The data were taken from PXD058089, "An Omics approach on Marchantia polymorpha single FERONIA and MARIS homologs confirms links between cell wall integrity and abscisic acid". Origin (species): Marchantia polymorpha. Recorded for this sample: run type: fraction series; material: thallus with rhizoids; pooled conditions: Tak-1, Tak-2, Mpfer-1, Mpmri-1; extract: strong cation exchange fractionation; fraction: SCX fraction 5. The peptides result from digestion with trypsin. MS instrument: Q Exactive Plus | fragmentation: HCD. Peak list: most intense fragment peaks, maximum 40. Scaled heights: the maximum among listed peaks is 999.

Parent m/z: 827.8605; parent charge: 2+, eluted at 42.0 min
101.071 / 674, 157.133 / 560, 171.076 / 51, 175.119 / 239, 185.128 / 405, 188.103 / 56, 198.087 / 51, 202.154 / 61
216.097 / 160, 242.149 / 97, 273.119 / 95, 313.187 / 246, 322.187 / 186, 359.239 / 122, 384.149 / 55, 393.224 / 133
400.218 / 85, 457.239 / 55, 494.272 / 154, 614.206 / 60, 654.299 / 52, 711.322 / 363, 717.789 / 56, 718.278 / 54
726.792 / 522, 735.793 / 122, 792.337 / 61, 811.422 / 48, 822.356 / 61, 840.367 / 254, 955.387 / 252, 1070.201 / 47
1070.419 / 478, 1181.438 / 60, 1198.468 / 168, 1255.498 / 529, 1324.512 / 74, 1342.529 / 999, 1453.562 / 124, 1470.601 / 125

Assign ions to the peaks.
ion	m/z
y1	175.119
y2	322.187
y3	393.224
y4	494.272
y5	654.299
y6	711.322
y7	840.367
y8	955.387
y9	1070.419
y10	1198.468
y11	1255.498
y12	1342.529
y13	1470.601
y13^2+	735.793
y14^2+	792.337
b2	185.128
b3	313.187
b4	400.218
b5	457.239
y7-18	822.356
y10-17	1181.438
y12-18	1324.512
y13-17	1453.562
y13-18^2+	726.792
a2	157.133
internal-QS-28	188.103
internal-QS-18	198.087
internal-QS	216.097
internal-LQ	242.149
internal-QSG	273.119
imm Q	101.071

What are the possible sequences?
ALQSGQDDEGC[+57.0215]TAFR
Reliability: 99%